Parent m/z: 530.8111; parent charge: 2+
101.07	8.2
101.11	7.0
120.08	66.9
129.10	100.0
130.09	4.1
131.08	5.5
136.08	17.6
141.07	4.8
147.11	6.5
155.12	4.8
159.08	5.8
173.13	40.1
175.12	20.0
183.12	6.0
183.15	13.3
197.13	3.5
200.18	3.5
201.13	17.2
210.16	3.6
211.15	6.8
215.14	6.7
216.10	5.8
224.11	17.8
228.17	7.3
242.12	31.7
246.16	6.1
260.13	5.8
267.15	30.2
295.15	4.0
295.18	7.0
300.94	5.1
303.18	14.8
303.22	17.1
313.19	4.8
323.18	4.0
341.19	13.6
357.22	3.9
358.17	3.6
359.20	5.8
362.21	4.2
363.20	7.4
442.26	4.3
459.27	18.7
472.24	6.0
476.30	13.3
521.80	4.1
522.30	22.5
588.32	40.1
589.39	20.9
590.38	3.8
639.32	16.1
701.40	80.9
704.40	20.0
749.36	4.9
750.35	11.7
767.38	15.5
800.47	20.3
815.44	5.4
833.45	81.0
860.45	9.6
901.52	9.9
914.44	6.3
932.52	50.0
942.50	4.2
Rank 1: KVEDILTSR [very high]
Modified residues: none | Chemical formula: C45H81N13O16 | Calculated mass: 1059.5924 Da | Intensity explained: 25% | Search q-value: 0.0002 | Protein: Alanine--glyoxylate aminotransferase family protein (RAK27_04655, A0AAW9JQS2) | Organism: Carnobacterium maltaromaticum | Observed mass: 1059.608 Da
Peaks accounted for: y1 = 175.12; y3 = 363.20; y6 = 704.40; y7 = 833.45; y8 = 932.52; b2 = 228.17; b3 = 357.22; b4 = 472.24; y7-H2O = 815.44; b2-H2O = 210.16; b2-NH3 = 211.15; a1 = 101.11; a2 = 200.18; p-H2O++ = 521.80; p-NH3++ = 522.30; EDI internal = 358.17
Probable second peptide in the scan: FFQYNNTK/2 at m/z 531.26, with y1 = 147.11; b2 = 295.15; y3 = 362.21; y5 = 639.32; y6 = 767.38; y7 = 914.44

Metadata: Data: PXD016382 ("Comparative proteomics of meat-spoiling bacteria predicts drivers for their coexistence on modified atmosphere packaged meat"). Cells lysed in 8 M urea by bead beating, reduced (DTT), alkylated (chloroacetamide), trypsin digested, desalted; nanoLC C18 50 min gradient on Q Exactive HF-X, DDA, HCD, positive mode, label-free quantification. Sample details: material: bacterial cells; medium: meat simulation medium; time: exponential growth phase. Cleaved with trypsin. How were the spectra acquired? On Q Exactive HF-X, using HCD.